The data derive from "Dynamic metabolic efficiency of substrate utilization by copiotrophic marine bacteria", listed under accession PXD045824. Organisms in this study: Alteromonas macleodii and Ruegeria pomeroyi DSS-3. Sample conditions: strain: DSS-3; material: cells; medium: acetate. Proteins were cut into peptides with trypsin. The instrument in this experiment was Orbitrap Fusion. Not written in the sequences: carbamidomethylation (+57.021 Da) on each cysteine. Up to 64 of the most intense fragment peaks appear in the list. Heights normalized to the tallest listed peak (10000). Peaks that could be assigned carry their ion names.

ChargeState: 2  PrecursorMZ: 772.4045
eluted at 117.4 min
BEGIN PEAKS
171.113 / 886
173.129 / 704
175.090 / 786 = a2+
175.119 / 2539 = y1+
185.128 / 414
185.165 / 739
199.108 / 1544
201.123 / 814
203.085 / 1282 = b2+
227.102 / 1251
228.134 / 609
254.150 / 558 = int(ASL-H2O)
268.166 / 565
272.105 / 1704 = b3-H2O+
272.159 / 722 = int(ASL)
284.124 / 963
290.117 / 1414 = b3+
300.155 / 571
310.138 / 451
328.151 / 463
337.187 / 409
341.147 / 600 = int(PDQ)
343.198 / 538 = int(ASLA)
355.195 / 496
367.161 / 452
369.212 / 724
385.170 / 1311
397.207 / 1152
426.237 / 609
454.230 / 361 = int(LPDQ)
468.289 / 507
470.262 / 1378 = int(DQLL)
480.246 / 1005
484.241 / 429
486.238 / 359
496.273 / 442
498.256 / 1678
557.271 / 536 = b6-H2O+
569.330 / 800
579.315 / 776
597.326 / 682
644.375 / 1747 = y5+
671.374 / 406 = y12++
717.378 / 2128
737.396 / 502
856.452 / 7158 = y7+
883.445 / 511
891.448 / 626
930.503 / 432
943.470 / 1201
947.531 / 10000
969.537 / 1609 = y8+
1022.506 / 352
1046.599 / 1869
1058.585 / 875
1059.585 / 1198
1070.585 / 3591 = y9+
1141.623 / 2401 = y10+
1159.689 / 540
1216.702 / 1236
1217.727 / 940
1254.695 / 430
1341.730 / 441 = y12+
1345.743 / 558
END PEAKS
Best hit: MASLATLPDQLLDR
Probability: 90%
Competing matches: none
Chemical formula: C66H114N18O22S
Precursor error: -8.5 ppm
Share of listed intensity explained: 40%
Bonds covered: 8 of 13
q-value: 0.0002
Protein's organism: Ruegeria pomeroyi
Order not fixed by the main ion series: M1-A2, P8-D9, Q10-D13